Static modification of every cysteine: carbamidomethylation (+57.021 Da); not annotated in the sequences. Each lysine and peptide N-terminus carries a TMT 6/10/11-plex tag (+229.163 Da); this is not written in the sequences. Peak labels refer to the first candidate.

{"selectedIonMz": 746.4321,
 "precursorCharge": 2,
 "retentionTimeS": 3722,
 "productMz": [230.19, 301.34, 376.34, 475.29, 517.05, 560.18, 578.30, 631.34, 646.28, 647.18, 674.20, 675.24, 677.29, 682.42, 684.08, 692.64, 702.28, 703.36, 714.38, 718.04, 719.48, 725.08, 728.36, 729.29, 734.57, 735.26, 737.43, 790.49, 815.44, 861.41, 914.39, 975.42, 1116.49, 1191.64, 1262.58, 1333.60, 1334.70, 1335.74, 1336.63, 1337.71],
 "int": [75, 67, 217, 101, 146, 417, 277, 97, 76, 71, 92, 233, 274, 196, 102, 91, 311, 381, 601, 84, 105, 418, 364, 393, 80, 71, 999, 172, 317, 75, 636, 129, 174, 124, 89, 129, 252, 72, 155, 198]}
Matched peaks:
y1 +K 376.34
y2 +W[+15.9949] 578.30
y3 +V 677.29
y4 +I 790.49
y5 +A 861.41
y6 +N 975.42
y8 +SE 1191.64
b1 +A 301.34
b3 +SE 517.05
b4 +N 631.34
b5 +A 702.28
b6 +I 815.44
b7 +V 914.39
b8 +W[+15.9949] 1116.49
y2-H2O 560.18
b5-H2O 684.08
a5 674.20
precursor-H2O 2+ 737.43
Proposed peptides:
- ASENAIVW[+15.9949]K	0.90
Elemental formula: C62[13C]8H112N14[15N]2O19
Monoisotopic mass: 1490.8499 Da
Error: -0.2 ppm
Intensity explained: 52%
Bond coverage: 7 of 8
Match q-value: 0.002

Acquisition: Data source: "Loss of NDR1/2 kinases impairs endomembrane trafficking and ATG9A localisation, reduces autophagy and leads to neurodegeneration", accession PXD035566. Species: Mus musculus. The sample: strain: C57BL/6J background; material: hippocampus; time: postnatal day 20; extract: total proteome (phospho-enrichment flow-through), high-pH reversed-phase fraction; tmt mix: 5 control and 5 Ndr1/2 double knockout hippocampi; fraction: high-pH fraction 4. The sample was digested using trypsin. How were the spectra acquired? On Orbitrap Eclipse, using CID. Fragment tolerance: 0.5 m/z.